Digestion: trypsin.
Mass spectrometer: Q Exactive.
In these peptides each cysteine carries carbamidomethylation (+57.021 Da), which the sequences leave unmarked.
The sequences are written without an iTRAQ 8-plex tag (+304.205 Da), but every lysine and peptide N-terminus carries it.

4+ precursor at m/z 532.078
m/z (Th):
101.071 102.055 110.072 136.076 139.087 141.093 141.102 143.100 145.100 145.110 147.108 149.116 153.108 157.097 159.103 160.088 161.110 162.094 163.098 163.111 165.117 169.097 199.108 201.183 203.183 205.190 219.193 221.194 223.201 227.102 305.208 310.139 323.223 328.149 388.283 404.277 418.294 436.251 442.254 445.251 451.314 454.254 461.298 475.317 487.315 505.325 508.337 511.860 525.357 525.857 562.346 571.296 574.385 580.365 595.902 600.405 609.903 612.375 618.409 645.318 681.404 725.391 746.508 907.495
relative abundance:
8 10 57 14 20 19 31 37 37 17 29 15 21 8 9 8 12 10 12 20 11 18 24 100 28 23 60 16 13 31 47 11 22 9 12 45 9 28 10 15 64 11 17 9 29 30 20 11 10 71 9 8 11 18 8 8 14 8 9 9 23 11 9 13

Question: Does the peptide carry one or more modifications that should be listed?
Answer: No, there is none to report.

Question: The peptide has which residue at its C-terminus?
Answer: K, that is, lysine.

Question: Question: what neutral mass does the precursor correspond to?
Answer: Multiplying (m/z − 1.00728) by 4 gives a neutral mass of 2124.283 Da.

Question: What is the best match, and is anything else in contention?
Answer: VTIKPAPETEK
How sure: 99%

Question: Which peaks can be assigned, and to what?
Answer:
m/z 525.857: b4++
m/z 451.314: y1
m/z 305.208: intact tag
m/z 404.277: b1
m/z 505.325: b2
m/z 487.315: b2-H2O
m/z 681.404: y3
m/z 580.365: y2
m/z 445.251: y5-H2O++
m/z 609.903: b6++
m/z 907.495: y5
m/z 454.254: y5++
m/z 574.385: b5++
m/z 310.139: int. PET-H2O
m/z 102.055: imm E
m/z 618.409: b3
m/z 562.346: y2-H2O
m/z 328.149: int. PET
m/z 600.405: b3-H2O

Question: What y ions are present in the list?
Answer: y1, y2, y3 and y5.

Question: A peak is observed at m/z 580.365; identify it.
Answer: mz=580.365; ion=y2; description=the last 2 residues (EK), charge 1+

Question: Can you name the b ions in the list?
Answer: b1, b2, b3, b4, b5 and b6.

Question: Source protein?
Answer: Complement C3 (C3, P01024), residues 1365 to 1375.